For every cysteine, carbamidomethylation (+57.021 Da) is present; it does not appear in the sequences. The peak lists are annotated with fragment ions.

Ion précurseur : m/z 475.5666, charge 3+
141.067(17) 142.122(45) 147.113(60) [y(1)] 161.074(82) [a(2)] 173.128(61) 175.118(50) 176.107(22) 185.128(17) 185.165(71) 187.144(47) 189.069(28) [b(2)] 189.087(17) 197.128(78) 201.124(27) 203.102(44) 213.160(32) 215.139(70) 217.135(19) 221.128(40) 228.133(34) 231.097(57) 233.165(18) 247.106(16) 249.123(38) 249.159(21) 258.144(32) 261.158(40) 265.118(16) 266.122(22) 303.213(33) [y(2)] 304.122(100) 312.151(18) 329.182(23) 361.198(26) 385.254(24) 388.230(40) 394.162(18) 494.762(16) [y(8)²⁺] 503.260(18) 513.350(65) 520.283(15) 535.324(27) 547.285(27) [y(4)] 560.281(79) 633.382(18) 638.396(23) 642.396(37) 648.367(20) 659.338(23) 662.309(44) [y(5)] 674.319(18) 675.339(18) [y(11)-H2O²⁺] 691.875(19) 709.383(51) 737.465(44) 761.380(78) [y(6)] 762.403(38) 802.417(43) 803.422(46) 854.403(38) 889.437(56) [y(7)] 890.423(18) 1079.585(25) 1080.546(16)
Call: GMFTVQVDEDRK (confidence 99%)
Molecular formula: C60H97N17O21S
Calculated mass: 1423.6766 Da
Precursor error: +1.0 ppm
Protein: Laminin subunit alpha-2 (LAMA2, F1MMT2)
Species: Bos taurus
Residues whose order the peaks leave open: G1-M2, F3-T4, E9-D10

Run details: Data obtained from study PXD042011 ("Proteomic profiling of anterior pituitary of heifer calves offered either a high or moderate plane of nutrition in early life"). The sample was taken from Bos taurus. Recorded for this sample: material: anterior pituitary; time: 21 weeks of age. Enzymatic digestion was performed using trypsin. Run on Q Exactive HF, fragmented with HCD.